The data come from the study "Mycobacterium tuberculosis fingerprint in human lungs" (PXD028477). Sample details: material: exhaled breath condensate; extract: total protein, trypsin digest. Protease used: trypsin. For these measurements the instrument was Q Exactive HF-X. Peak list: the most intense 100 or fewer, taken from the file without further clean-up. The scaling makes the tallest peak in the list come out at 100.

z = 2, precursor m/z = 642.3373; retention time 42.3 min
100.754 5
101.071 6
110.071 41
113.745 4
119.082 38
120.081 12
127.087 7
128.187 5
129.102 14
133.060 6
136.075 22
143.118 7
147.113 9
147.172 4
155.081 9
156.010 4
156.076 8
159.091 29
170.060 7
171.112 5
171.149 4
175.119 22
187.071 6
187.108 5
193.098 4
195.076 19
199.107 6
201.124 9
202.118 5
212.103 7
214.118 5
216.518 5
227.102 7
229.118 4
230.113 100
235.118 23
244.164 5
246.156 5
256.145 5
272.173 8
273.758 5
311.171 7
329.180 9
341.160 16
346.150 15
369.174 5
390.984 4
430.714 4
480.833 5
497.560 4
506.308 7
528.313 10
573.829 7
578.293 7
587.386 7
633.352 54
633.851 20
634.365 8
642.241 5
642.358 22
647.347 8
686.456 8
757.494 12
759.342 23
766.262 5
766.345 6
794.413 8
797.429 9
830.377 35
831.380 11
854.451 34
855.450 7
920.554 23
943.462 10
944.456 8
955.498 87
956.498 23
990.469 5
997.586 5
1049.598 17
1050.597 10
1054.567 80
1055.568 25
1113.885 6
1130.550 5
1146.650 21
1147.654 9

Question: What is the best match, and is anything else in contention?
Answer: TQVTGYQFLAR
Certainty: good, 90%

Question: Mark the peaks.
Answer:
m/z 175.12: y1
m/z 246.16: y2
m/z 506.31: y4
m/z 634.37: y5
m/z 797.43: y6
m/z 854.45: y7
m/z 955.50: y8
m/z 1054.57: y9
m/z 230.11: b2
m/z 329.18: b3
m/z 212.10: b2-H2O
m/z 311.17: b3-H2O
m/z 202.12: a2
m/z 101.07: imm Q
m/z 120.08: imm F
m/z 136.08: imm Y
m/z 855.45: y7 isotope
m/z 956.50: y8 isotope
m/z 1055.57: y9 isotope
Probably co-isolated: HPEYAVSVLLR (2+, m/z 642.36): b2 235.12, y5 587.39, y6 686.46, y7 757.49, y8 920.55, y9 1049.60, y10 1146.65